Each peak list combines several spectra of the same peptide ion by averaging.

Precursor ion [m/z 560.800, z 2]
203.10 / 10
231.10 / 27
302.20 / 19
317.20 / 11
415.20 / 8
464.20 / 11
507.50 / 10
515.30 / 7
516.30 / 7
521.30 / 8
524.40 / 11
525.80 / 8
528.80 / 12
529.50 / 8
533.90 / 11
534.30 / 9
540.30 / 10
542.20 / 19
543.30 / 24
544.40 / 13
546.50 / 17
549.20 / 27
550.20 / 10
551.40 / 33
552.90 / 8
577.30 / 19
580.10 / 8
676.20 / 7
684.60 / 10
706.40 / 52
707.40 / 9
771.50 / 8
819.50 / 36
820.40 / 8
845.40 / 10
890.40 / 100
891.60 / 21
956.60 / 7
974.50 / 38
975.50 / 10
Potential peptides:
  TEALELM[+15.9949]GIK (prob. 99%)
PTMs: oxidation on M7
Elemental formula: C48H85N11O17S
Theoretical neutral mass: 1119.5846 Da
Intensity explained: 63%
Species: Schizosaccharomyces pombe
Peak labels: 203.10 = a2, 231.10 = b2, 302.20 = b3, 317.20 = y3, 415.20 = b4, 464.20 = y4, 516.30 = a5, 551.40 = precursor-H2O^2+, 577.30 = y5, 706.40 = y6, 707.40 = y6 iso1, 819.50 = y7, 820.40 = y7 iso1, 890.40 = y8, 891.60 = y8 iso1, 956.60 = b9-H2O, 974.50 = b9, 975.50 = b9 iso1

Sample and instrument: The biological source of the sample is Schizosaccharomyces pombe. These are CID spectra. MS2 resolution: low (0.5 m/z tolerance).